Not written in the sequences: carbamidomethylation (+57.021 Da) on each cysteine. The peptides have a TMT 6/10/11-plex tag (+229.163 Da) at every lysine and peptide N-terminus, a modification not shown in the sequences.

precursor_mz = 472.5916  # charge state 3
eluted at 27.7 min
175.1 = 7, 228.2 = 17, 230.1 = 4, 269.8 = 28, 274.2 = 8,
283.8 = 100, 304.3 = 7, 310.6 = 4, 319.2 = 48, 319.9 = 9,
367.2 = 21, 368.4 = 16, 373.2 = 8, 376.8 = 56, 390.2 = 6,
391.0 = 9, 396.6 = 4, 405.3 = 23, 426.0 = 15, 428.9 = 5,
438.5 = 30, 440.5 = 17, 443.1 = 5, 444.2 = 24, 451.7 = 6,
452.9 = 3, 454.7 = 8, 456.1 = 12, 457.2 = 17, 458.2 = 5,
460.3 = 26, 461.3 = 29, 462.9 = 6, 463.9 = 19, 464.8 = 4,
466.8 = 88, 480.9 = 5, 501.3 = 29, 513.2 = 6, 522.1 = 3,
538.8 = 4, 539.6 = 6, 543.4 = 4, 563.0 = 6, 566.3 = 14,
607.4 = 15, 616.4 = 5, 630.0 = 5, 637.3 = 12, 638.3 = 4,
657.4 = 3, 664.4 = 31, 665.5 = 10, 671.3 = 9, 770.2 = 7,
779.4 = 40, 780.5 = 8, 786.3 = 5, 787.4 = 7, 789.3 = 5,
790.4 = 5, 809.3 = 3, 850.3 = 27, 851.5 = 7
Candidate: HAQAN[Deamidated]GFSVVR (very strong)
PTMs: deamidation on N5 | Chemical formula: C59[13C]4H99N18[15N]O18 | Bond coverage: 10 of 10 | Protein match: Methionine aminopeptidase 1 (METAP1, P53582) | Residues: 279-289 | Organism: Homo sapiens
Assignments: 175.1 y1 +R; 274.2 y2 +V; 373.2 y3 +V; 460.3 y4 +S; 607.4 y5 +F; 304.3 y5²⁺; 664.4 y6 +G; 779.4 y7 +N[Deamidated]; 390.2 y7²⁺; 850.3 y8 +A; 426.0 y8²⁺; 367.2 b1 +H; 438.5 b2 +A; 566.3 b3 +Q; 283.8 b3²⁺; 637.3 b4 +A; 319.2 b4²⁺; 376.8 b5²⁺ +N[Deamidated]; 405.3 b6²⁺ +G; 466.8 precursor-H2O³⁺; 638.3 b4 isotope; 665.5 y6 isotope; 780.5 y7 isotope; 851.5 y8 isotope

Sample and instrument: Organism: Homo sapiens. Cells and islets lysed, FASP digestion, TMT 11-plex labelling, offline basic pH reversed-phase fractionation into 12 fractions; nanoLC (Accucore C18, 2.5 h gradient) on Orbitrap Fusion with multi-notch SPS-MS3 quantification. Experimental condition: run type: fraction series; material: hiPSC-derived pancreatic endocrine cells and adult pancreatic islets (mixed in TMT pool); extract: basic pH reversed-phase peptide fraction. The enzyme used for digestion was trypsin. Acquisition: CID on Orbitrap Fusion. MS2 resolution: low (0.5 m/z tolerance).